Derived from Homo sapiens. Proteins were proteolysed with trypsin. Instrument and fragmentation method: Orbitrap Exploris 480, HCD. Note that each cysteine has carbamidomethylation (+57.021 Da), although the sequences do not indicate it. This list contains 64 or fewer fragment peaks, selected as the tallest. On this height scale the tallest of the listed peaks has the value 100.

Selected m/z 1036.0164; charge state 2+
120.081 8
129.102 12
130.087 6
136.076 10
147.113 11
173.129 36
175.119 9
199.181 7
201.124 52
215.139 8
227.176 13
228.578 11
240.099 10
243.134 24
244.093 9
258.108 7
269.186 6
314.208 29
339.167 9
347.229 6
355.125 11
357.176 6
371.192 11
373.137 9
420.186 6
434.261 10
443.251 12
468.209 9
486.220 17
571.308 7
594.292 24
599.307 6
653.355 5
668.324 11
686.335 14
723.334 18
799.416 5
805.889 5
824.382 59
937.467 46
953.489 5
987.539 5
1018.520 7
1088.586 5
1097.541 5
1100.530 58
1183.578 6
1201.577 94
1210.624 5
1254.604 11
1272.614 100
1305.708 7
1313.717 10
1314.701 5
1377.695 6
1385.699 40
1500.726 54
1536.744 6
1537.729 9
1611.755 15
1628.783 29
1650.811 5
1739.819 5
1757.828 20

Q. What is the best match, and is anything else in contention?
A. SLLEQDLATYITECSSLK (high, 99%)

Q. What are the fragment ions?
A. 129.102 -> y1-H2O, 130.087 -> y1-NH3, 136.076 -> Imm-Y, 147.113 -> y1, 173.129 -> a2, 199.181 -> LL-CO internal, 201.124 -> b2, 215.139 -> IT internal, 227.176 -> LL internal, 240.099 -> EQ-H2O internal, 243.134 -> LE internal, 244.093 -> QD internal, 258.108 -> EQ internal, 314.208 -> b3, 347.229 -> y3, 355.125 -> EQD-H2O internal, 357.176 -> QDL internal, 371.192 -> LEQ internal, 373.137 -> EQD internal, 434.261 -> y4, 443.251 -> b4, 486.220 -> LEQD internal, 571.308 -> b5, 594.292 -> y5, 668.324 -> b6-H2O, 686.335 -> b6, 723.334 -> y6, 799.416 -> b7, 805.889 -> y14-H2O^2, 824.382 -> y7, 937.467 -> y8, 953.489 -> b9-H2O, 1100.530 -> y9, 1201.577 -> y10, 1254.604 -> y11-H2O, 1272.614 -> y11, 1385.699 -> y12, 1500.726 -> y13, 1611.755 -> y14-NH3, 1628.783 -> y14, 1739.819 -> y15-H2O, 1757.828 -> y15

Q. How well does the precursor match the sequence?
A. Against the calculated m/z of 1036.0168, the error is -0.4 ppm.

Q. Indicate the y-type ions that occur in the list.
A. y1, y3, y4, y5, y6, y7, y8, y9, y10, y11, y12, y13, y14 and y15.

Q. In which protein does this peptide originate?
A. Citron Rho-interacting kinase (CIT, O14578), residues 501 to 518.